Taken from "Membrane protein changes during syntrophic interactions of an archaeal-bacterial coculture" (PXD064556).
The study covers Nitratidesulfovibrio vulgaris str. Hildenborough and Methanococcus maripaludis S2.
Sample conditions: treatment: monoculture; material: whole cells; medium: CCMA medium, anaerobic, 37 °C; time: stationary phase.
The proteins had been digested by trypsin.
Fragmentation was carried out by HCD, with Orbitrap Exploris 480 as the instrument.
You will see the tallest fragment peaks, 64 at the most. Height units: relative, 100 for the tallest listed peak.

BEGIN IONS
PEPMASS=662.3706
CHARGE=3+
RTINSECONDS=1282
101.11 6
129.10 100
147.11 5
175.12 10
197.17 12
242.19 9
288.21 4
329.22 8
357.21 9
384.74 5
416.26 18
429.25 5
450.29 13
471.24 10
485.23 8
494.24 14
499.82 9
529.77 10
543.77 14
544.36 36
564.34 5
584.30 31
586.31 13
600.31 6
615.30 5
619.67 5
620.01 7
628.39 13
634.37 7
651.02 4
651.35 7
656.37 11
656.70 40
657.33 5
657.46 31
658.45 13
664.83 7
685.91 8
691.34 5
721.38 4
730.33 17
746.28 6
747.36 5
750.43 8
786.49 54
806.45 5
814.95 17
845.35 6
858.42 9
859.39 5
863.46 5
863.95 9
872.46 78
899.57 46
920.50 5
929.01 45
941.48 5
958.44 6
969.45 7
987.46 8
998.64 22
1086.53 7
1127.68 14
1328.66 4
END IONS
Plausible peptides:
#1 KIDEEDKEVLEIKQLR: tentative, 50%
#2 KIDEEDKEVLELKQLR: tentative, 50%
I/L variants: identical fragment masses.
Observed mass: 1984.090 Da
Labelled peaks (top candidate):
ion	m/z
y14^2+	872.46
y6	786.49
y7	899.57
y15^2+	929.01
p-NH3^3+	656.70
y4	544.36
y8	998.64
y3	416.26
y13^2+	814.95
b6	730.33
y9	1127.68
b9^2+	543.77
b8^2+	494.24
y10^2+	628.39
y7^2+	450.29
p-H2O^3+	656.37
int EVLE	471.24
y1	175.12
y14-NH3^2+	863.95
b2	242.19
y8^2+	499.82
b7	858.42
b3	357.21
y11^2+	685.91
b8	987.46
y5^2+	329.22
y12^2+	750.43
b8-H2O^2+	485.23
b11^2+	664.83
b9	1086.53
b8-H2O	969.45
y15^3+ 13C	620.01
b10^2+	600.31
a1	101.11
y15-NH3^2+	920.50
y6-H2O^2+	384.74
b5	615.30
y14-H2O^2+	863.46
y15^3+	619.67
y9^2+	564.34
y2	288.21
b11	1328.66
b12^2+	721.38